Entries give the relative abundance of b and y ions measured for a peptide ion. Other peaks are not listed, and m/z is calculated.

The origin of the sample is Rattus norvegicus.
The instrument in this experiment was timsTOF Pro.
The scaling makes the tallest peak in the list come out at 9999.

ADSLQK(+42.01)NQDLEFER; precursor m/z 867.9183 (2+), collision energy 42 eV
274.1034 = 7909 "b_3"
304.1616 = 4836 "y_2"
387.1874 = 3530 "b_4"
451.2299 = 5688 "y_3"
515.2460 = 4770 "b_5"
580.2725 = 9999 "y_4"
685.3515 = 6337 "b_6"
693.3566 = 8495 "y_5"
799.3945 = 4902 "b_7"
808.3835 = 6010 "y_6"
927.4531 = 2876 "b_8"
936.4421 = 5620 "y_7"
1042.4800 = 3464 "b_9"
1050.4851 = 9018 "y_8"
1155.5641 = 5883 "b_10"
1220.5906 = 6469 "y_9"
1348.6492 = 4379 "y_10"
1431.6750 = 2549 "b_12"

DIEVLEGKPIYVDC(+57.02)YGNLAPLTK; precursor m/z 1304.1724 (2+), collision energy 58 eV
229.1183 = 7128 "b_2"
358.1609 = 9999 "b_3"
457.2293 = 8315 "b_4"
458.2973 = 9403 "y_4"
570.3134 = 3960 "b_5"
699.3560 = 4455 "b_6"
756.3774 = 990 "b_7"
1251.6038 = 4555 "y_11"

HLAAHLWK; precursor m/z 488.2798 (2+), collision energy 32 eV
251.1503 = 4179 "b_2"
322.1874 = 3979 "b_3"
333.1921 = 3383 "y_2"
393.2245 = 4128 "b_4"
446.2762 = 2239 "y_3"
530.2834 = 7363 "b_5"
583.3351 = 2837 "y_4"
643.3674 = 9999 "b_6"
654.3722 = 2387 "y_5"
725.4093 = 5673 "y_6"
829.4468 = 2239 "b_7"
838.4934 = 7114 "y_7"

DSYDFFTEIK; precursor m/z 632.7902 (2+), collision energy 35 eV
260.1969 = 3156 "y_2"
366.1296 = 2444 "b_3"
389.2395 = 2800 "y_3"
481.1565 = 2756 "b_4"
490.2871 = 1289 "y_4"
628.2249 = 1777 "b_5"
637.3555 = 6445 "y_5"
775.2933 = 2578 "b_6"
784.4240 = 3244 "y_6"
899.4509 = 9999 "y_7"
1062.5143 = 1333 "y_8"

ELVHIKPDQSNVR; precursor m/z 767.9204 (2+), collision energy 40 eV
479.2613 = 4231 "b_4"
592.3453 = 7787 "b_5"
603.3209 = 4519 "y_5"
720.4403 = 5576 "b_6"
815.4006 = 9135 "y_7"
932.5200 = 4904 "b_8"
943.4955 = 7787 "y_8"
1056.5796 = 9999 "y_9"
1193.6385 = 3942 "y_10"

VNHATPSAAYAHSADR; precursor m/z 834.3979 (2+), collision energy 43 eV
351.1775 = 7050 "b_3"
422.2146 = 5244 "b_4"
448.2150 = 5981 "y_4"
523.2623 = 9999 "b_5"
707.3471 = 6557 "b_7"
778.3842 = 3442 "b_8"
819.3744 = 8686 "y_7"
849.4213 = 1066 "b_9"
890.4115 = 2213 "y_8"
961.4486 = 3278 "y_9"
1048.4806 = 2622 "y_10"
1145.5334 = 6064 "y_11"
1220.5807 = 3852 "b_12"
1246.5811 = 4426 "y_12"
1317.6182 = 4099 "y_13"